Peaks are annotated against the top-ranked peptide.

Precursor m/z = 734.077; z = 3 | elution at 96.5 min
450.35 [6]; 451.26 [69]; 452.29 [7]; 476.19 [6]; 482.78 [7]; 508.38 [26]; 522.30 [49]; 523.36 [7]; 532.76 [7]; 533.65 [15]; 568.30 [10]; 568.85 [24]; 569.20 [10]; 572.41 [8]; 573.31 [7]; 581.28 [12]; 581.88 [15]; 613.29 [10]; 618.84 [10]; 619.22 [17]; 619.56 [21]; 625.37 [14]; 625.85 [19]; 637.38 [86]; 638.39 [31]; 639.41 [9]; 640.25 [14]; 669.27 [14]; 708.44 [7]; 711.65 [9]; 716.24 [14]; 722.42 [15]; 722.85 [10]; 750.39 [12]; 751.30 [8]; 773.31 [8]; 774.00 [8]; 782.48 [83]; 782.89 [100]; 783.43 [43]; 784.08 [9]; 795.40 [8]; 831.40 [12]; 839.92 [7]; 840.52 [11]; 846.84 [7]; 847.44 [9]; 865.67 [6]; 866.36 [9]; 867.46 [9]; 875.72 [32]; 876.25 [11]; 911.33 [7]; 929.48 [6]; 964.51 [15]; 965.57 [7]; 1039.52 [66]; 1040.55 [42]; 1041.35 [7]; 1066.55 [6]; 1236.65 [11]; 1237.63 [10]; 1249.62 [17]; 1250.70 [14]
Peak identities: y1 451.26 | b14^2+ 875.72 | y2 508.38 | b9^2+ 619.22 | y6 964.51 | y7^2+ 533.65 | b9 1236.65 | b9 isotope 1237.63 | y8^2+ 569.20 | b8^2+ 568.30 | y5 867.46 | b5 866.36 | b13^2+ 847.44 | b4 795.40 | y1 isotope 452.29 | y6^2+ 482.78 | b7^2+ 532.76
Likeliest peptide: [TMTpro]-LDFDAVVATPDLMGK[TMTpro]
Reliability: 0.90
Other contenders: n/a
Mods: a TMTpro tag on the N-terminus and a TMTpro tag on K15 | Calculated mass: 2199.2106 Da | Bonds covered: 8 of 14 | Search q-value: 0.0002 | Observed mass: 2199.209 Da | Order taken from the database: L1-D4, D11-M13

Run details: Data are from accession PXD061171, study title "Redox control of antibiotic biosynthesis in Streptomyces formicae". The sample was prepared from Streptomyces formicae. Conditions of this sample: material: whole-cell biomass; medium: SFM agar; time: 5 days growth. Peptides were produced with trypsin as the protease. Fragment spectra were generated by CID and measured on Orbitrap Eclipse. Fragment masses are of low resolution, good to about 0.5 m/z.